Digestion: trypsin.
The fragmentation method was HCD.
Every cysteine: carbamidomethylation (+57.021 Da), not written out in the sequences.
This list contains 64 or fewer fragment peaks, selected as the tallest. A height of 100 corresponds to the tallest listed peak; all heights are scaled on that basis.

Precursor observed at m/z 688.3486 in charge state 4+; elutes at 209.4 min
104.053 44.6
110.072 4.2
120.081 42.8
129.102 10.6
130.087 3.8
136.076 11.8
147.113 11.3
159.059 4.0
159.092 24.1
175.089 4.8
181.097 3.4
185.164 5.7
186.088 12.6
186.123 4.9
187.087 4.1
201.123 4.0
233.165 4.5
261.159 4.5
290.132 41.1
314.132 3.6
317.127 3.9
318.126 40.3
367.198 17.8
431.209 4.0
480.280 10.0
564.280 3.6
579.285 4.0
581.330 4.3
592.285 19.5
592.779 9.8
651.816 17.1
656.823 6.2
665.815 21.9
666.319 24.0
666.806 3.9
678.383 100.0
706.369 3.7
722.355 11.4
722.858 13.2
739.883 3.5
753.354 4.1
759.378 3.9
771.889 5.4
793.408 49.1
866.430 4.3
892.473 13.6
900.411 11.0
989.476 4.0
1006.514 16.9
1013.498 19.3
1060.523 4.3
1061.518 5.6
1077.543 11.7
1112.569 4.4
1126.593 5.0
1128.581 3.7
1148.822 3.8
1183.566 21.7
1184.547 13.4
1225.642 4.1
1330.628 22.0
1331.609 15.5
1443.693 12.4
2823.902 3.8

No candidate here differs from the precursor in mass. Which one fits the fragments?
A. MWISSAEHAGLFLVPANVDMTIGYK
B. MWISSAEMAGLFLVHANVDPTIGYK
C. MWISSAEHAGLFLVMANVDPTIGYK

C, namely MWISSAEHAGLFLVMANVDPTIGYK. The b and y ion matches total 13 for A, 11 for B and 18 for C.

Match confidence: secure
Peak annotations:
- 104.053: imm M
- 110.072: imm H
- 120.081: imm F
- 129.102: y1-H2O
- 130.087: y1-NH3
- 136.076: imm Y
- 147.113: y1
- 159.092: imm W
- 186.088: internal AN
- 201.123: internal IS
- 233.165: internal LF-CO
- 261.159: internal LF
- 290.132: a2
- 314.132: internal DPT
- 317.127: internal MAN
- 318.126: b2
- 367.198: y3
- 431.209: b3
- 480.280: y4
- 581.330: y5
- 592.285: b11++
- 665.815: b12++
- 666.319: b12++ isotope
- 678.383: y6
- 722.355: b13++
- 722.858: b13++ isotope
- 771.889: b14++
- 793.408: y7
- 892.473: y8
- 989.476: y9-NH3
- 1006.514: y9
- 1060.523: y10-NH3
- 1061.518: y10-NH3 isotope
- 1077.543: y10
- 1183.566: b11
- 1330.628: b12
- 1443.693: b13